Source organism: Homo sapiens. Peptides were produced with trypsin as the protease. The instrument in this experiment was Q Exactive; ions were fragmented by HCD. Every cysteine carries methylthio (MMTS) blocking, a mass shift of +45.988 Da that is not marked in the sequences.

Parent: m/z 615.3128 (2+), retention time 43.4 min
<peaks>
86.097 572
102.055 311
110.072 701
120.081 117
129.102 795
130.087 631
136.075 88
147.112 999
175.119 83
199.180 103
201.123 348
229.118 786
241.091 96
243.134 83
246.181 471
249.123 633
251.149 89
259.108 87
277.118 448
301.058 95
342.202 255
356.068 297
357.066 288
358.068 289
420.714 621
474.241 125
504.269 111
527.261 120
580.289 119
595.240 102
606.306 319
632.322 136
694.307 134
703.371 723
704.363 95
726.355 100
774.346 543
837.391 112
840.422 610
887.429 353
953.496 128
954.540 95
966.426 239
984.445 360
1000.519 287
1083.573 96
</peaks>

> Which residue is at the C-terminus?
Lysine, i.e. K.

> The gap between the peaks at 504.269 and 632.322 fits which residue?
They sit 128.053 apart, and that matches glutamine (Q) (residue mass 128.059).

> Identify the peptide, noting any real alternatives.
EFLHAQEEVK, probability 99%

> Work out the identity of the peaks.
86.097: immonium L/I, 102.055: a1, 110.072: immonium H, 120.081: immonium F, 129.102: y1-18, 130.087: y1-17, 147.112: y1, 201.123: internal-EV-28, 229.118: internal-EV, 246.181: y2, 249.123: a2, 251.149: internal-LH, 259.108: b2-18, 277.118: b2, 420.714: y7^2+, 504.269: y4, 527.261: b4, 580.289: b5-18, 606.306: parent-18^2+, 632.322: y5, 703.371: y6, 726.355: b6, 837.391: b7-18, 840.422: y7, 953.496: y8, 966.426: b8-18, 984.445: b8

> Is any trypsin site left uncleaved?
None.

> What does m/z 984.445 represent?
m/z 984.445 represents b8, namely the first 8 residues (EFLHAQEE), charge 1+.